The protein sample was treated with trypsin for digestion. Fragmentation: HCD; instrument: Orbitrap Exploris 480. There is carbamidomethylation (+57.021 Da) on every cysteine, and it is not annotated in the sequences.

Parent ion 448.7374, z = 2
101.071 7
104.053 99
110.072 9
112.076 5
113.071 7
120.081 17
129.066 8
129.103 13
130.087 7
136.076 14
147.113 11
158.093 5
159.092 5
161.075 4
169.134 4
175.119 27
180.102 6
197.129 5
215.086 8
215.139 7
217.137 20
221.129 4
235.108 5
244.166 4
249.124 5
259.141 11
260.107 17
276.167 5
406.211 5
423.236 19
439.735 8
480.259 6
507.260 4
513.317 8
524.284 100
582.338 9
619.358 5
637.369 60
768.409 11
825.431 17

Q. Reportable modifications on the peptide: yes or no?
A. No.

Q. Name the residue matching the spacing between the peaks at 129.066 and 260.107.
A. Delta = 131.041; match: methionine (M) (residue mass 131.040).

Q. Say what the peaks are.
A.
175.12,y1 +R
276.17,y2 +T
423.24,y3 +F
524.28,y4 +T
637.37,y5 +I
768.41,y6 +M
825.43,y7 +G
129.07,b2 +AG
260.11,b3 +M
158.09,y1-NH3
259.14,y2-NH3
406.21,y3-NH3
507.26,y4-NH3
619.36,y5-H2O
101.07,a2
439.74,precursor-H2O++
197.13,int(IT-H2O)
215.14,int(IT)
221.13,int(TF-CO)
249.12,int(TF)
104.05,imm. M
120.08,imm. F

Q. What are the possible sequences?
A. AGMITFTR
Assignment confidence: 99%

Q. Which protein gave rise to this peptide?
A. Alcohol dehydrogenase (101745470, A0A8R2AH85), residues 151 to 158.

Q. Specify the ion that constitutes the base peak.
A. mz=524.284; ion=y4; description=the last 4 residues (TFTR), charge 1+